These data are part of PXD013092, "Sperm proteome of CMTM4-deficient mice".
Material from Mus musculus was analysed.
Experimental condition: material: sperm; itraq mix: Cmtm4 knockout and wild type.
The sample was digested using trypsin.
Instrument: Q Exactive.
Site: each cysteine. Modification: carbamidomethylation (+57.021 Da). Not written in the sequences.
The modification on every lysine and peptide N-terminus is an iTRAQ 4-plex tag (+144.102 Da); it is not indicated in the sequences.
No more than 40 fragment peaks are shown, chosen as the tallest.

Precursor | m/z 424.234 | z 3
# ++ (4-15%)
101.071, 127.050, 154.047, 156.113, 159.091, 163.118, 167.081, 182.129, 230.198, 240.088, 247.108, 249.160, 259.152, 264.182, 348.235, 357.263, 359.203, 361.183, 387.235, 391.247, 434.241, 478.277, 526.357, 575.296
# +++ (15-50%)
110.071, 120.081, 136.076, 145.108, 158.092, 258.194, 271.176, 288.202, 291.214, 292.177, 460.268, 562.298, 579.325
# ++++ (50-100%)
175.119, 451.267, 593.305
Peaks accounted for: 175.119 (y1) | 288.202 (y2) | 451.267 (y3) | 579.325 (y4) | 292.177 (b1) | 391.247 (b2) | 478.277 (b3) | 593.305 (b4) | 158.092 (y1-17) | 271.176 (y2-17) | 434.241 (y3-17) | 562.298 (y4-17) | 460.268 (b3-18) | 575.296 (b4-18) | 264.182 (a1) | 101.071 (immonium Q) | 120.081 (immonium F) | 136.076 (immonium Y) | 145.108 (whole tag)
ID: FVSDVQYLR
P(correct): 99%
PTMs: only the fixed ones
Theoretical neutral mass: 1269.6839 Da
Matched intensity: 72%
Bond coverage: 8 of 8
Source protein: RING-type E3 ubiquitin transferase (Marchf10, E9PX79)
Organism: Mus musculus
Order not shown by the fragments: none